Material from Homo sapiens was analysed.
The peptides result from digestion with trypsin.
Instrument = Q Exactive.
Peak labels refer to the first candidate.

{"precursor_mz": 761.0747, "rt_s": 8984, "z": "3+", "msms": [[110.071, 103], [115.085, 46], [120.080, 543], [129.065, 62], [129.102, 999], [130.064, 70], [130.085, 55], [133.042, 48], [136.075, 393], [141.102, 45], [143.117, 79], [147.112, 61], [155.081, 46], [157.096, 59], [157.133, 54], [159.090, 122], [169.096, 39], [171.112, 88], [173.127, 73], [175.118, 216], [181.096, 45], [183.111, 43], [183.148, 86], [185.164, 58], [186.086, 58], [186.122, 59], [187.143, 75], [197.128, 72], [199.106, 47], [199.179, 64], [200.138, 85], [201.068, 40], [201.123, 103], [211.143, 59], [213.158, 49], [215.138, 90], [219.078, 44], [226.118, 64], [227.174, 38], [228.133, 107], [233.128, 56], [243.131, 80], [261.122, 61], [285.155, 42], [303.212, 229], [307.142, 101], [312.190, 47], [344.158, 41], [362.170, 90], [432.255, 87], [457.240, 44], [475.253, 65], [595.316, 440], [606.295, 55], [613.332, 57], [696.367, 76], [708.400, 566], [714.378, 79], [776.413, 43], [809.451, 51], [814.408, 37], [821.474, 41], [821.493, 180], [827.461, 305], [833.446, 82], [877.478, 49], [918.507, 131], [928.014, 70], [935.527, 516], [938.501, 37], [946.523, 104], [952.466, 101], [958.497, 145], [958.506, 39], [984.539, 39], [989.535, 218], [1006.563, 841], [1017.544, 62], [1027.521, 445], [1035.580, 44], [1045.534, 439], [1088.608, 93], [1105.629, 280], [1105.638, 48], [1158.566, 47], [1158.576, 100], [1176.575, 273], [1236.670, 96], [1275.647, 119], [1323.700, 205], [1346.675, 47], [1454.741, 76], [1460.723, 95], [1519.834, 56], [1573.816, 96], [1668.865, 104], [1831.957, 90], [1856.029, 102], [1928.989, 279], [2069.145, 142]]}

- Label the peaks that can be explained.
  175.118	y1+
303.212	y2+
432.255	y3+
595.316	y4+
708.400	y5+
935.527	y7+
1006.563	y8+
1105.638	y9+
1236.670	y10+
1323.700	y11+
1454.741	y12+
1668.865	y14+
1928.989	y16+
613.332	b5+
714.378	b6+
827.461	b7+
958.506	b8+
1045.534	b9+
1176.575	b10+
1275.647	b11+
1346.675	b12+
1460.723	b13+
1573.816	b14+
918.507	y7-NH3+
989.535	y8-NH3+
1088.608	y9-NH3+
696.367	b6-H2O+
809.451	b7-H2O+
1027.521	b9-H2O+
1158.566	b10-H2O+
197.128	a2+
1017.544	a9+
143.117	internal VA-CO
171.112	internal VA
186.086	internal AN
187.143	internal TL-CO
199.179	internal LL-CO
200.138	internal NL-CO
201.068	internal MS-H2O
215.138	internal TL
219.078	internal MS
227.174	internal LL
228.133	internal NL
233.128	internal PY-CO
261.122	internal PY
285.155	internal VAN
344.158	internal PYT-H2O
362.170	internal PYT
475.253	internal PYTL
606.295	internal PYTLM
136.075	imm Y

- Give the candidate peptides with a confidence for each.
  1. [Gln->pyro-Glu]-QIKPYTLMSMVANLLYEKR	99%

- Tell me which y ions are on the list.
  y1, y2, y3, y4, y5, y7, y8, y9, y10, y11, y12, y14 and y16.

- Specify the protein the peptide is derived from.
  Proteasome subunit beta type-3 (PSMB3, P49720), residues 81 to 99.

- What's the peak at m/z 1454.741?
  m/z 1454.741 is assigned as y12+, that is, the last 12 residues (MSMVANLLYEKR), charge 1+.